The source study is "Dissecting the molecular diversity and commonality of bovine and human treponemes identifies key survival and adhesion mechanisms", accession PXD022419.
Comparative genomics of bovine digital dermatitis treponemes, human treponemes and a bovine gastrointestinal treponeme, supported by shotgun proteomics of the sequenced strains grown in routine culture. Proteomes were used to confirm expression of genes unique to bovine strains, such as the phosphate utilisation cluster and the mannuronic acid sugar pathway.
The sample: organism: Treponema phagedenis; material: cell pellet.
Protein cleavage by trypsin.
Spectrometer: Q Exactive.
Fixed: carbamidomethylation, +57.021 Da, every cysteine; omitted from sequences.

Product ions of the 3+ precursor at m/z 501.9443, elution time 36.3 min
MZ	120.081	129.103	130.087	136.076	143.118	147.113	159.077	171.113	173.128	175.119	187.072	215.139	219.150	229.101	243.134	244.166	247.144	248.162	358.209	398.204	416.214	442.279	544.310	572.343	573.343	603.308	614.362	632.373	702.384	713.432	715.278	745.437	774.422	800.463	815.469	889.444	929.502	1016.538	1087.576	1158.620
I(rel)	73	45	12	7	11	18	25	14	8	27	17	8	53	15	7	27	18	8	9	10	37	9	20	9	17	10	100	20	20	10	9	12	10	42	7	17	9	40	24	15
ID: FVVAASESVPVKDR
Assignment confidence: 99%
Not ruled out: none
Mods: none; Molecular formula: C67H110N18O21; Calculated monoisotopic mass: 1502.8093 Da; Precursor mass error: +1.2 ppm; Share of listed intensity explained: 54%; Precursor neutral mass: 1502.811 Da; Order taken from the database: F1-V2, P10-D13
Fragment annotation: 614.362 -> y5 | 120.081 -> F immonium | 219.150 -> a2 | 800.463 -> y7 | 1016.538 -> y9 | 175.119 -> y1 | 159.077 -> int AS | 1087.576 -> y10 | 247.144 -> b2 | 1158.620 -> y11 | 171.113 -> int VA | 143.118 -> int VA-CO | 713.432 -> y6 | 929.502 -> y8